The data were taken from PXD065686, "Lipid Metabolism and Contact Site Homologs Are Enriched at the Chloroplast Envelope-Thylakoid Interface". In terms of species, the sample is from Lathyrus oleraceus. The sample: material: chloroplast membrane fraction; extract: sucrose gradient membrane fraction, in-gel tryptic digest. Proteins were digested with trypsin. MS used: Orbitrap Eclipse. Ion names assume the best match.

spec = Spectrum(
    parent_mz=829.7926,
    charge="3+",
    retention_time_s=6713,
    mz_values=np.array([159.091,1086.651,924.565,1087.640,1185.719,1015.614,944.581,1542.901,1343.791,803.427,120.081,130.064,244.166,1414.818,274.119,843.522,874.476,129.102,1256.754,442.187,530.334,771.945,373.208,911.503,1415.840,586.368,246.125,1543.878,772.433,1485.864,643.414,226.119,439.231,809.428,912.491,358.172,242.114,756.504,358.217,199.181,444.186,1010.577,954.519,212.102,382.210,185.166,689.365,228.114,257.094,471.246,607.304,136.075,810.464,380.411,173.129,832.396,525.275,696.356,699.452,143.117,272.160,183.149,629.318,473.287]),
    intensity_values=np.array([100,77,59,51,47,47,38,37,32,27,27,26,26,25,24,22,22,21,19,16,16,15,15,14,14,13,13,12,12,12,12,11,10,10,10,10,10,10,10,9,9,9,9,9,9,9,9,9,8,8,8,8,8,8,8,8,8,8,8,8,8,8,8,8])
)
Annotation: 244.166 y(2)+ +PK; 530.334 y(5)+ +SAK; 643.414 y(6)+ +L; 756.504 y(7)+ +I; 843.522 y(8)+ +S; 944.581 y(9)+ +T; 1015.614 y(10)+ +A; 1086.651 y(11)+ +A; 1185.719 y(12)+ +V; 1256.754 y(13)+ +A; 1343.791 y(14)+ +S; 1414.818 y(15)+ +A; 1485.864 y(16)+ +A; 1542.901 y(17)+ +G; 771.945 y(17)++; 274.119 b(2)+ +WS; 832.396 b(7)+; 129.102 y(1)-H2O+; 442.187 b(3)-H2O+; 246.125 a(2)+; 272.160 int SAL; 373.208 int TSAL; 159.091 W immonium
Call: WSWTSALIGAASAVAATSILSAKPK
Certainty: 99%
PTMs: none | Elemental formula: C114H183N29O33 | Precursor mass error: +1.1 ppm | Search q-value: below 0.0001 | Protein: Water stress and hypersensitive response domain-containing protein (KIW84_074402, A0A9D5A0G8) | Position in protein: 64-88 | Protein's organism: Pisum sativum | Residues the ladder does not order: W1-S2, W3-L7, S21-K23, P24-K25